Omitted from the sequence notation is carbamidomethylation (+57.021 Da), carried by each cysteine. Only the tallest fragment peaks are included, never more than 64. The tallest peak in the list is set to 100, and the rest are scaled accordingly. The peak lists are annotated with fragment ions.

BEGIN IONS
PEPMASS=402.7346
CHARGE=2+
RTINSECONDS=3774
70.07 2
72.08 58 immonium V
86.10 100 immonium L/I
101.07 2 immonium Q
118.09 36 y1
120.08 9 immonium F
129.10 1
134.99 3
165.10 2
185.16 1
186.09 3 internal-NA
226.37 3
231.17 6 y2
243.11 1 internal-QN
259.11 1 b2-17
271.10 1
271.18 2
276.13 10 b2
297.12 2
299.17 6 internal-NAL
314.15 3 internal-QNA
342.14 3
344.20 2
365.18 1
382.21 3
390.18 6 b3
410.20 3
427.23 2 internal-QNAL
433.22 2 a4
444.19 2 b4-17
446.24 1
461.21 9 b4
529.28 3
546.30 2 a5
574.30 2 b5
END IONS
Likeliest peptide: FQNALLV
Chance of being right: 0.50
Close rivals: FQNALIV - 0.50

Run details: Sample species: Homo sapiens. Sample details: material: Achilles tendon biopsy; clinical group: acute Achilles tendon rupture; method: C18 nanoLC, Q Exactive HF, data-dependent HCD. For digestion, trypsin was used. The spectra were recorded with HCD fragmentation.